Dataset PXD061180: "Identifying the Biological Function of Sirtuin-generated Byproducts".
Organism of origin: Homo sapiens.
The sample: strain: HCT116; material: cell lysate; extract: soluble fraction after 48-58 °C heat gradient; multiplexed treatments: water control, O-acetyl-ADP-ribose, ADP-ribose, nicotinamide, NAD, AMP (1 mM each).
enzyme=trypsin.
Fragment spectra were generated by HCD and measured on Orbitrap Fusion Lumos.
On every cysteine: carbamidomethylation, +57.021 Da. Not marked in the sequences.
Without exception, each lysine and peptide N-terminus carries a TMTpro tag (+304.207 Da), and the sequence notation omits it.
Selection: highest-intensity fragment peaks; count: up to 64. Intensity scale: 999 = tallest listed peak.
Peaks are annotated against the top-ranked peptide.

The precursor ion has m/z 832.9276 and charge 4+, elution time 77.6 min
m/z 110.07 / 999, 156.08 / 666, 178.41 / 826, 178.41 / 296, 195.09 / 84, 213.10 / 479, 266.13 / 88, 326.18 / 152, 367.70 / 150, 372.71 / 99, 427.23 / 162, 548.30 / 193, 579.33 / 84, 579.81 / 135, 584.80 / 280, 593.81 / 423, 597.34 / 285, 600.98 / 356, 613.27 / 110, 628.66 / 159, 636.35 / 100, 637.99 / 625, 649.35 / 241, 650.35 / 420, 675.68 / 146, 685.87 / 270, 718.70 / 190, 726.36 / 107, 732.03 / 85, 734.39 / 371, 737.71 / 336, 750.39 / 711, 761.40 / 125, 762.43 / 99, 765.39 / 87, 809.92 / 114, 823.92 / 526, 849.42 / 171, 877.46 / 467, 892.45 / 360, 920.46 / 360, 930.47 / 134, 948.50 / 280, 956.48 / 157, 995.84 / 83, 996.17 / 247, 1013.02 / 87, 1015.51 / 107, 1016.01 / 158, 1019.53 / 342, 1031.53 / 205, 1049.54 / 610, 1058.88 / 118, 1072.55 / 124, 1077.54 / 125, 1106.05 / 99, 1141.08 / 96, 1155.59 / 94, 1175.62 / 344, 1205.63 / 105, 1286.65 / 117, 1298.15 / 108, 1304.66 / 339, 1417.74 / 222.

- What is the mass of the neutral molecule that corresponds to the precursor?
  3327.681 Da = 4 × (m/z − 1.00728).

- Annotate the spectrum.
  immonium H 110.07; y1 156.08; y2-18 195.09; y2 213.10; internal-HQ 266.13; y3 326.18; y7(2+) 367.70; y4 427.23; b2 548.30; y6-18 579.33; b8-18(2+) 584.80; b8(2+) 593.81; y6 597.34; b14(3+) 637.99; b3 649.35; b9(2+) 650.35; b15(3+) 675.68; b10(2+) 685.87; b16(3+) 718.70; y7 734.39; b17(3+) 737.71; b11(2+) 750.39; b4 762.43; b12(2+) 823.92; y8 849.42; b5 877.46; b13(2+) 892.45; y9 920.46; b23(3+) 930.47; b6 948.50; b14(2+) 956.48; b15(2+) 1013.02; y19(2+) 1015.51; y19(2+)+i 1016.01; y10 1019.53; b7-18 1031.53; b7 1049.54; b16(2+) 1077.54; b17(2+) 1106.05; b18(2+) 1155.59; y12 1175.62; y13-18 1286.65; b21(2+) 1298.15; y13 1304.66; y14 1417.74

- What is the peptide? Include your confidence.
  NETLDATHLAEFHQIEGVVADHGLTLGH (confidence 99%)

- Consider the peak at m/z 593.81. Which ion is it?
  m/z 593.81 is b8(2+): the first 8 residues (NETLDATH), charge 2+.